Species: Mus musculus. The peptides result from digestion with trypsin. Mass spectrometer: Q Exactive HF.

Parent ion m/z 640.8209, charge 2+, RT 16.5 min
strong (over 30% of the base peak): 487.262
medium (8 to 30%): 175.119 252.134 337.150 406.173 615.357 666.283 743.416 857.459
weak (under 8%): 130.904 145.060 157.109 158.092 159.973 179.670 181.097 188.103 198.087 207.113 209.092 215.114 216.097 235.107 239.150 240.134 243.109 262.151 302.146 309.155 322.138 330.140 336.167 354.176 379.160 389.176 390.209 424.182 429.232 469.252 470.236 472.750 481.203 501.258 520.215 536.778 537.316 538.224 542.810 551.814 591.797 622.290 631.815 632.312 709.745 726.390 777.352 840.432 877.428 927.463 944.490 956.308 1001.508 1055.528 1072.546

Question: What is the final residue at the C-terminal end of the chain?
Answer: Arginine, R.

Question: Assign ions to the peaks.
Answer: 175.119 (y1), 262.151 (y2), 390.209 (y3), 487.262 (y4), 615.357 (y5), 743.416 (y6), 857.459 (y7), 429.232 (y7^2), 944.490 (y8), 472.750 (y8^2), 1001.508 (y9), 501.258 (y9^2), 1072.546 (y10), 536.778 (y10^2), 209.092 (b2), 337.150 (b4), 424.182 (b5), 538.224 (b6), 666.283 (b7), 157.109 (y1-H2O), 158.092 (y1-NH3), 469.252 (y4-H2O), 470.236 (y4-NH3), 726.390 (y6-NH3), 840.432 (y7-NH3), 927.463 (y8-NH3), 1055.528 (y10-NH3), 406.173 (b5-H2O), 520.215 (b6-H2O), 777.352 (b8-NH3), 389.176 (b8-NH3^2), 181.097 (a2), 252.134 (a3), 309.155 (a4), 631.815 (p-H2O^2), 632.312 (p-NH3^2), 145.060 (internal-GS), 188.103 (internal-QS-CO), 198.087 (internal-QS-H2O), 215.114 (internal-NQ-CO), 216.097 (internal-QS), 243.109 (internal-NQ), 330.140 (internal-SNQ)

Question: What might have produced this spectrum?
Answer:
1. (pyro)-QPAGSNQKPQSR: 0.99

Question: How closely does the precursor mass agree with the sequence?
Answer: By calculation the m/z is 640.8207, which means an error of +0.3 ppm.

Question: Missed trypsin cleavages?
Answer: No site was missed.